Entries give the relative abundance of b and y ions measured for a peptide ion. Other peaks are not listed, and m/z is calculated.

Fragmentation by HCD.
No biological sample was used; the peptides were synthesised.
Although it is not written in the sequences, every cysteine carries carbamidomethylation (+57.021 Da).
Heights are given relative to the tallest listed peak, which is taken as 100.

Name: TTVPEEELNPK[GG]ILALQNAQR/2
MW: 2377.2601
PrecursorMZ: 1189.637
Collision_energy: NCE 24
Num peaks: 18
175.119 3 y1
374.215 3 y3
488.258 7 y4
616.316 10 y5
657.309 3 b6
729.400 11 y6
786.352 4 b7
800.437 16 y7
899.436 4 b8
913.521 23 y8
1013.479 17 b9
1026.605 8 y9
1039.055 100 y17 2+
1088.590 6 y18 2+
1365.796 47 y11
1465.753 5 b12
1479.839 18 y12
1592.923 6 y13

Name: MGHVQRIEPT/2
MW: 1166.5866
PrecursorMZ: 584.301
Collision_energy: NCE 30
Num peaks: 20
120.066 12 y1
189.069 2 b2
217.118 100 y2
326.128 48 b3
346.161 3 y3
355.182 10 b6 2+
411.724 5 b7 2+
425.197 13 b4
476.245 63 b8 2+
490.270 76 y8 2+
518.780 19 y9 2+
524.771 16 b9 2+
615.346 10 y5
709.356 8 b6
743.405 39 y6
822.440 11 b7
842.473 43 y7
951.483 69 b8
979.532 3 y8
1036.553 5 y9

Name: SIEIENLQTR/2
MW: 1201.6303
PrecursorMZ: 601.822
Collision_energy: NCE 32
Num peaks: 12
175.119 12 y1
201.123 80 b2
276.167 17 y2
330.166 50 b3
404.225 25 y3
437.243 1 y7 2+
443.250 3 b4
517.309 17 y4
631.352 49 y5
760.395 94 y6
873.479 69 y7
1002.521 100 y8

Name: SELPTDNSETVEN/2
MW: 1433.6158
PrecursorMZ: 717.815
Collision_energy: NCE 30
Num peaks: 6
217.082 100 b2
330.166 17 b3
757.336 2 b7
844.368 2 b8
973.411 4 b9
1105.464 10 y10

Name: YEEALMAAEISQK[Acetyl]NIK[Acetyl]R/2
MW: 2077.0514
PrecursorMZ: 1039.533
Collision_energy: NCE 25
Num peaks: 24
175.119 21 y1
293.113 16 b2
345.224 30 y2
422.156 15 b3
458.309 9 y3
493.193 25 b4
572.352 35 y4
606.277 29 b5
737.317 19 b6
742.457 25 y5
808.355 26 b7
870.516 27 y6
879.392 18 b8
957.548 100 y7
1008.434 29 b9
1070.632 47 y8
1121.518 21 b10
1199.674 60 y9
1208.550 3 b11
1270.711 69 y10
1341.749 71 y11
1472.789 43 y12
1506.714 5 b13
1585.873 13 y13

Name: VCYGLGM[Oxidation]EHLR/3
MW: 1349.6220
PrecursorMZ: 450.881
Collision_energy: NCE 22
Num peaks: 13
175.119 3 y1
260.106 27 b2
288.203 2 y2
379.684 6 y6 2+
423.170 1 b3
425.262 2 y3
436.226 7 y7 2+
464.737 27 y8 2+
546.269 100 y9 2+
554.305 2 y4
626.284 36 y10 2+
758.361 5 y6
928.467 2 y8

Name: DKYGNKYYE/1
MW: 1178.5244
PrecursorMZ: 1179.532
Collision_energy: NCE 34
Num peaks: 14
244.129 27 b2
311.124 18 y2
407.193 42 b3
464.214 57 b4
474.187 18 y3
578.257 49 b5
602.282 63 y4
706.352 100 b6
716.325 13 y5
773.346 34 y6
869.415 82 b7
936.410 30 y7
1032.479 69 b8
1064.505 30 y8

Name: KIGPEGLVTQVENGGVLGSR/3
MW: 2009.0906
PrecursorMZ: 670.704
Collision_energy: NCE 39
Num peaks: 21
175.119 61 y1
242.186 4 b2
262.151 9 y2
319.172 40 y3
432.257 61 y4
448.266 11 b9 2+
512.295 5 b10 2+
525.303 20 b5
531.325 15 y5
582.325 22 b6
588.346 31 y6
645.368 68 y7
695.409 63 b7
759.411 100 y8
794.477 46 b8
888.453 93 y9
895.525 14 b9
987.522 27 y10
1023.583 28 b10
1115.580 5 y11
1216.628 6 y12

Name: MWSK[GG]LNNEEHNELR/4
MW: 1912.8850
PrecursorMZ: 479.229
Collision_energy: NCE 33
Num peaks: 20
175.119 38 y1
288.203 63 y2
318.127 33 b2
334.677 27 y5 2+
399.199 10 y6 2+
417.246 25 y3
463.720 19 y7 2+
503.918 8 y11 3+
520.741 55 y8 2+
531.289 86 y4
532.929 18 y12 3+
577.763 100 y9 2+
634.305 93 y10 2+
668.347 62 y5
755.374 12 y11 2+
797.390 43 y6
798.890 10 y12 2+
926.433 20 y7
1040.476 20 y8
1154.518 16 y9